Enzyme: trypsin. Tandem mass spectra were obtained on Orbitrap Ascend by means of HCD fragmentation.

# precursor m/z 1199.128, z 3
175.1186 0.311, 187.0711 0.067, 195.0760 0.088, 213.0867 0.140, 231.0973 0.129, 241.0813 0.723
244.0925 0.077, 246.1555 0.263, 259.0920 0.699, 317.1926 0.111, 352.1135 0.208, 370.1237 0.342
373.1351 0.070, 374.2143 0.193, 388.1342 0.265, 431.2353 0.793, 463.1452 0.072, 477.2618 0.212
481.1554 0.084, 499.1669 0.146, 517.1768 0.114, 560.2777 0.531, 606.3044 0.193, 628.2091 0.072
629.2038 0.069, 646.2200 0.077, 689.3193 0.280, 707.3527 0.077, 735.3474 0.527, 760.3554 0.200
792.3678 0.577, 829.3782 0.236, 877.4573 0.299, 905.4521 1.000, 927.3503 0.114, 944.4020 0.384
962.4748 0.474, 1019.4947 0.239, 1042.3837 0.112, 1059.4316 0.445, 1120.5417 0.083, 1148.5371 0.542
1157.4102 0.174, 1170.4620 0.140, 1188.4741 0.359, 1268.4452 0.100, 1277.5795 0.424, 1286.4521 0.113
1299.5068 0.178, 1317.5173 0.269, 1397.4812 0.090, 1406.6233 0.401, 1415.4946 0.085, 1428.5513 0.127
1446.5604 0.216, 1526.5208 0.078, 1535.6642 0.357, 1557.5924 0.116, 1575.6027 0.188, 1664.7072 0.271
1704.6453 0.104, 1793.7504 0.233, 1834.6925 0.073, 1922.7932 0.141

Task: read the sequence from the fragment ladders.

Converting the precursor at m/z 1199.128 (3+) to neutral mass gives 3594.362 Da.

y series from the C-terminal end, starting value H2O + H+ (19.018):
y1 175.1186: +156.1008 = R
y2 246.1555: +71.0369 = A
y3 317.1926: +71.0371 = A
y4 374.2143: +57.0217 = G
y5 431.2353: +57.0210 = G
y6 560.2777: +129.0424 = E
y7 689.3193: +129.0416 = E
y8 760.3554: +71.0361 = A
y9 927.3503: +166.9949 = S(+79.97)
y10 1042.3837: +115.0334 = D
y11 1157.4102: +115.0265 = D
y12 1286.4521: +129.0419 = E
y13 1415.4946: +129.0425 = E
The whole peptide (MH+) lies 2179.87 above the last y ion, matching residues left unassigned

b ions read from the N-terminal end; the starting point is a proton (1.007):
b2 477.2618: +476.2545 = possibly D + G, after taking off the terminal +304.21
b3 606.3044: +129.0426 = E
b4 735.3474: +129.0430 = E
b5 792.3678: +57.0204 = G
b6 905.4521: +113.0843 = L/I
b7 962.4748: +57.0227 = G
b8 1019.4947: +57.0199 = G
b9 1148.5371: +129.0424 = E
b10 1277.5795: +129.0424 = E
b11 1406.6233: +129.0438 = E
b12 1535.6642: +129.0409 = E
b13 1664.7072: +129.0430 = E
b14 1793.7504: +129.0432 = E
b15 1922.7932: +129.0428 = E

Between the cleavages of b 1922.7932 and y 1415.4946, by the precursor mass: 258.09 = tentatively E + E

Result: [476.2545]EEGLGGEEEEEEE[258.09]EEDDS[Phospho]AEEGGAAR, incomplete where a mass is shown. Each L may be isoleucine.

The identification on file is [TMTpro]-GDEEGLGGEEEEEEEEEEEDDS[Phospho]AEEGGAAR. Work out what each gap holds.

Gap 476.2545 -> [TMTpro]-GD (476.256)
Gap 258.09 -> EE (258.085)
Its calculated mass is 3594.361 Da, and the precursor gives 3594.362.

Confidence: 99%
Ion assignments: 175.1186 is y1 +R, 246.1555 is y2 +A, 317.1926 is y3 +A, 374.2143 is y4 +G, 431.2353 is y5 +G, 560.2777 is y6 +E, 689.3193 is y7 +E, 760.3554 is y8 +A, 927.3503 is y9 +S[Phospho], 1042.3837 is y10 +D, 1157.4102 is y11 +D, 1286.4521 is y12 +E, 1415.4946 is y13 +E, 477.2618 is b2 +[TMTpro]-GD, 606.3044 is b3 +E, 735.3474 is b4 +E, 792.3678 is b5 +G, 905.4521 is b6 +L, 962.4748 is b7 +G, 1019.4947 is b8 +G, 1148.5371 is b9 +E, 1277.5795 is b10 +E, 1406.6233 is b11 +E, 1535.6642 is b12 +E, 1664.7072 is b13 +E, 1793.7504 is b14 +E, 1922.7932 is b15 +E, 829.3782 is y9-H3PO4, 944.4020 is y10-H3PO4, 1059.4316 is y11-H3PO4, 1188.4741 is y12-H3PO4, 1268.4452 is y12-H2O, 1317.5173 is y13-H3PO4, 1397.4812 is y13-H2O, 1446.5604 is y14-H3PO4, 1526.5208 is y14-H2O, 1575.6027 is y15-H3PO4, 1704.6453 is y16-H3PO4, 707.3527 is a4, 877.4573 is a6, 1120.5417 is a9, 187.0711 is int(EG), 231.0973 is int(EE-CO), 241.0813 is int(EE-H2O), 244.0925 is int(GGE), 259.0920 is int(EE), 370.1237 is int(EEE-H2O), 373.1351 is int(GGEE), 388.1342 is int(EEE), 517.1768 is int(EEEE)